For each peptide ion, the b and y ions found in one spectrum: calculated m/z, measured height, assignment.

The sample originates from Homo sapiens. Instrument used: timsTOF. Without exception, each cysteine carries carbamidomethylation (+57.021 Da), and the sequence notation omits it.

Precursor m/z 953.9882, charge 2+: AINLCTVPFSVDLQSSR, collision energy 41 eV
299.171[100] b3, 891.453[98] y8, 1495.721[83] y13, 1135.574[78] y10,
705.353[68] y6, 772.402[64] b7, 1335.690[61] y12, 590.326[55] y5,
1234.643[47] y11, 412.255[45] b4, 673.334[44] b6, 804.421[40] y7,
572.286[38] b5

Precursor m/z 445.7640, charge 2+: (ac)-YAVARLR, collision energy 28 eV
614.410[100] y5, 277.118[45] b2, 447.224[44] b4, 515.341[42] y4,
376.187[38] b3, 444.304[32] y3, 288.203[30] y2

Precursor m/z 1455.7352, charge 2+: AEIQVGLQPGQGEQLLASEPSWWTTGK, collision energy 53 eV
839.462[100] b8, 962.473[94] y8, 406.230[89] y4, 442.230[76] b4,
711.404[73] b7, 1121.595[58] b11, 541.298[53] b5, 592.309[50] y5,
778.388[49] y6, 598.320[48] b6, 1091.516[44] y9, 1178.548[35] y10,
1249.585[27] y11

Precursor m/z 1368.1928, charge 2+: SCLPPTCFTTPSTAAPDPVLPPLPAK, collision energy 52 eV
1214.714[100] y12, 1143.677[82] y11, 622.392[81] y6, 735.476[76] y7,
816.338[52] b7

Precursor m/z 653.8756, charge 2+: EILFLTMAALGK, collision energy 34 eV
691.381[100] y7, 951.533[44] y9, 804.465[43] y8, 503.286[34] b4,
590.333[24] y6, 243.134[20] b2, 388.255[19] y4, 459.293[17] y5,
317.218[15] y3, 356.218[14] b3, 1064.617[10] y10

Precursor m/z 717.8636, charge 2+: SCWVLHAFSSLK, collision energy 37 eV
434.149[100] b3, 789.425[63] y7, 248.070[53] b2, 1175.530[51] b10,
902.509[47] y8, 652.366[45] y6, 533.218[44] b4, 434.261[31] y4,
347.229[28] y3, 646.302[27] b5, 1288.614[24] b11, 581.329[21] y5,
1001.466[20] b8, 1088.498[17] b9, 1001.578[16] y9, 854.398[14] b7,
783.361[13] b6, 1187.657[10] y10

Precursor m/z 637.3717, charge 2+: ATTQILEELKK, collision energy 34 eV
1101.651[100] y9, 759.461[99] y6, 872.545[99] y7, 757.409[92] b7,
1000.604[78] y8, 515.282[72] b5, 646.377[67] y5, 402.198[64] b4,
628.366[52] b6, 517.334[47] y4, 886.452[43] b8

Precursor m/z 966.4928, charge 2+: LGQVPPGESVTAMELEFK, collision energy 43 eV
398.240[100] b4, 299.171[54] b3, 1534.746[46] y14, 968.476[34] y8,
1437.693[26] y13, 778.409[25] b8, 867.428[24] y7, 495.293[21] b5

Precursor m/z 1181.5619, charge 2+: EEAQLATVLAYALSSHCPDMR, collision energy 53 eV
1026.547[100] b10, 678.270[84] y5, 902.361[71] y7, 743.357[69] b7,
1173.514[61] y10, 815.329[46] y6, 1520.698[28] y13

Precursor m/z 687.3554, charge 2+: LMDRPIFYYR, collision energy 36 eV
858.451[100] y6, 1199.592[60] b9, 873.465[58] b7, 1036.528[50] b8,
761.398[36] y5

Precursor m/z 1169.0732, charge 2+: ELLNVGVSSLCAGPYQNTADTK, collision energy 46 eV
1525.695[100] y14, 1243.635[92] b12, 1172.598[85] b11, 777.374[69] y7,
725.419[68] b7, 1612.727[59] y15, 812.451[57] b8, 470.261[52] b4,
569.329[52] b5, 649.315[52] y6, 1094.511[40] y10, 1325.579[40] y12,
1560.773[35] b15, 626.351[22] b6

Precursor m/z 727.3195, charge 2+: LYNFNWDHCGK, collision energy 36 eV
501.224[100] y4, 391.198[57] b3, 277.155[54] b2, 916.373[54] y7,
802.330[44] y6, 364.165[41] y3, 1177.484[40] y9, 616.251[35] y5,
652.309[32] b5, 538.266[31] b4, 1090.474[27] b8, 1063.441[26] y8,
1250.505[25] b9, 953.415[20] b7, 1340.548[20] y10, 838.388[12] b6

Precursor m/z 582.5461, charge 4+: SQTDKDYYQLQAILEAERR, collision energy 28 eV
543.307[100] y9++, 443.759[62] y7++, 479.277[60] y8++, 663.878[59] y11++,
501.214[57] b8++, 460.263[51] y3, 621.786[43] b10++, 565.243[37] b9++,
1001.421[37] b8, 745.410[29] y12++, 884.455[29] y14++, 531.300[26] y4,
675.294[23] b6, 599.849[22] y10++, 838.358[21] b7, 660.342[21] y5,
773.426[21] y6, 1129.480[21] b9, 1242.564[17] b10

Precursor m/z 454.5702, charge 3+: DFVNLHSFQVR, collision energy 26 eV
387.206[100] y6++, 402.246[70] y3, 636.346[65] y5, 443.748[44] y7++,
1000.532[44] y8, 773.405[41] y6, 550.304[31] y9++, 500.770[24] y8++,
886.489[20] y7, 549.314[18] y4, 175.119[8] y1